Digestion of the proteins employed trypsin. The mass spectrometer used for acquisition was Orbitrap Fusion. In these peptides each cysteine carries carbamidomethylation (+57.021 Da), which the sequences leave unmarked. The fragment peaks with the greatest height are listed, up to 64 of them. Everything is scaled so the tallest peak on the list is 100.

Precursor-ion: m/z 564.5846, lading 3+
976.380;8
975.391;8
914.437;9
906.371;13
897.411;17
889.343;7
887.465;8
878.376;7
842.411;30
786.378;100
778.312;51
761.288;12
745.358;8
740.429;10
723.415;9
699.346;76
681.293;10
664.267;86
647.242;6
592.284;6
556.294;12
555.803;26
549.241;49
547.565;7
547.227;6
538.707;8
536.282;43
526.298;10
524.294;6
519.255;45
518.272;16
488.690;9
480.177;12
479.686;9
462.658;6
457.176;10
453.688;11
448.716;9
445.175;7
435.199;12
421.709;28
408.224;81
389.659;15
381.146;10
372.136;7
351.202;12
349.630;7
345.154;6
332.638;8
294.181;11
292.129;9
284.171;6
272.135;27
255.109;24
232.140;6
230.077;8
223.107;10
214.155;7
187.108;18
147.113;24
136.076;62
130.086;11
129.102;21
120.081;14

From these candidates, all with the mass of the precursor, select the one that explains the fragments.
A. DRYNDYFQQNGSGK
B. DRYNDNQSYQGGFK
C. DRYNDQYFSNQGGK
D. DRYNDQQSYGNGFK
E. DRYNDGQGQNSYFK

Which one? B, DRYNDNQSYQGGFK. b and y ions matched in the spectrum: 6 for A, 17 for B, 6 for C, 8 for D and 10 for E.

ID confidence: firm, 99%
What each peak is: y7 786.378, b5 664.267, y4 408.224, y6 699.346, immonium Y 136.076, b6 778.312, b4 549.241, y5-NH3 519.255, y5 536.282, b2 272.135, y1 147.113, b2-NH3 255.109, y1-H2O 129.102, y8-NH3 897.411, b6^2 389.659, immonium F 120.081, b7 906.371, y3 351.202, b3 435.199, b6-NH3 761.288, y2 294.181, b7^2 453.688, y1-NH3 130.086, b6-NH3^2 381.146, b8-NH3^2 488.690, int(YQ) 292.129, y8-H2O^2 448.716, y8 914.437, b8-NH3 976.380, b5^2 332.638, b8-H2O 975.391, int(ND) 230.077, a7 878.376, b7-NH3 889.343, b7-NH3^2 445.175, b5-NH3 647.242